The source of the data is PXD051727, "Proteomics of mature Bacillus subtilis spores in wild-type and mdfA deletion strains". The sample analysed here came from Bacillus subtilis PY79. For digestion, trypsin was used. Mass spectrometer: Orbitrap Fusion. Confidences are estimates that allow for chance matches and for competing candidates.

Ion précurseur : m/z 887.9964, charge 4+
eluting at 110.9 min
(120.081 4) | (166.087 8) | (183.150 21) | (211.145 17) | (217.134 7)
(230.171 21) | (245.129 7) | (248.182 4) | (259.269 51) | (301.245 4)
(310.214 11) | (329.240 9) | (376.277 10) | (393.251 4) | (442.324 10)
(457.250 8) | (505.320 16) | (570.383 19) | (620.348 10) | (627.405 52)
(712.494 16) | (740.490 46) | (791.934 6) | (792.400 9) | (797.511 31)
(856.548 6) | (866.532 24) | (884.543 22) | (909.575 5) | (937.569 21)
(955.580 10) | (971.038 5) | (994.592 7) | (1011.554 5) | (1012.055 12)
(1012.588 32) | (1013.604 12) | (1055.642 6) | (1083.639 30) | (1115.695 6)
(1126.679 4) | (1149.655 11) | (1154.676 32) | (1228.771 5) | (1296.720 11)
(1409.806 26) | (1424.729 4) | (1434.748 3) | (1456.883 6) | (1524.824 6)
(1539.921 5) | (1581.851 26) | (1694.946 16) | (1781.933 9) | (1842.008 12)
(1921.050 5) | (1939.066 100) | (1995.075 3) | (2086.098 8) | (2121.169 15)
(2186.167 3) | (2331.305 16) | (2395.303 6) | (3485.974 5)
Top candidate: (+229.16)-VLQGIGSAGAAPIVM(+15.99)PFIGDLFK(+229.16)GDDEK(+229.16)
Chance of being right: 0.99
Also possible: none in contention
Chemical formula: C153[13C]12H265N34[15N]3O46S; Monoisotopic mass: 3547.9569 Da; Protein match: Bacillibactin exporter (ymfD, O31762); Residues: 103-130; Organism: Bacillus subtilis
Annotation:
| m/z | ion |
|---|---|
| 120.081 | immonium F |
| 183.150 | int PI-CO |
| 211.145 | int PI |
| 217.134 | int PF-CO |
| 230.171 | cleaved tag |
| 245.129 | int PF |
| 301.245 | a1 |
| 310.214 | int PIV |
| 329.240 | b1 |
| 376.277 | y1 |
| 442.324 | b2 |
| 457.250 | int PIVM(+15.99) |
| 505.320 | y2 |
| 570.383 | b3 |
| 620.348 | y3 |
| 627.405 | b4 |
| 712.494 | a5 |
| 740.490 | b5 |
| 792.400 | y5 |
| 797.511 | b6 |
| 856.548 | a7 |
| 866.532 | b7-H2O |
| 884.543 | b7 |
| 937.569 | b8-H2O |
| 955.580 | b8 |
| 994.592 | b9-H2O |
| 1055.642 | a10 |
| 1083.639 | b10 |
| 1126.679 | a11 |
| 1149.655 | y6 |
| 1154.676 | b11 |
| 1296.720 | y7 |
| 1409.806 | y8 |
| 1524.824 | y9 |
| 1581.851 | y10 |
| 1694.946 | y11 |
| 1842.008 | y12 |
| 1921.050 | y13-H2O |
| 1939.066 | y13 |
| 2086.098 | y14 |
| 2121.169 | y15-CH4SO |
| 2331.305 | y17-CH4SO |
| 2395.303 | y17 |